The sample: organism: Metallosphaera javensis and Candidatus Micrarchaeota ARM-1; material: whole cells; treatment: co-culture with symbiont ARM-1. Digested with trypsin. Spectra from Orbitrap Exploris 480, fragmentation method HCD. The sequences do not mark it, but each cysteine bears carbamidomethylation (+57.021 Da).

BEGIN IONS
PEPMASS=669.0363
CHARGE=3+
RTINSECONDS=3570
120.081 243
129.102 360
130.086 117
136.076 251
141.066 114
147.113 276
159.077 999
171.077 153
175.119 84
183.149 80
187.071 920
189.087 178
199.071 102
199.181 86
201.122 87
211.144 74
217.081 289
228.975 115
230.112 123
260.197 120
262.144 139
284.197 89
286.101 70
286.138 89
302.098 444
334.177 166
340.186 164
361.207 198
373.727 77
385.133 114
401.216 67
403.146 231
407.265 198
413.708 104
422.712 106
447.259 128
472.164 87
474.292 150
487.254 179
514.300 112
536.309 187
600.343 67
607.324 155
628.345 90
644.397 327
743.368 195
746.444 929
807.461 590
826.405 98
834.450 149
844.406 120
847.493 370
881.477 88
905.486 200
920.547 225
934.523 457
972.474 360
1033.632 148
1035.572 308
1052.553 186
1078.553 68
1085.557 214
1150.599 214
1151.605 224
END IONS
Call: KAGGSINDTQLIYGIIVDK
Confidence in the match: near certain
Molecular formula: C89H149N23O29 | Share of listed intensity explained: 36% | Bonds covered: 13 of 18 | Precursor neutral mass: 2004.087 Da | Residues whose order the peaks leave open: K1-S5, G14-I15
Identified fragments:
807.461,y7
129.102,y1-18
972.474,b10
644.397,y6
147.113,y1
136.076,Y immonium
120.081,b3-18^2
920.547,y8
1085.557,b11
361.207,y3
743.368,b8
334.177,int. IYG
474.292,y4
1033.632,y9
262.144,y2
447.259,int. LIYG
844.406,b9
130.086,y1-17
514.300,b6
422.712,b9^2
413.708,b9-18^2
826.405,b9-18
628.345,b7
284.197,int. GII
401.216,b5
600.343,a7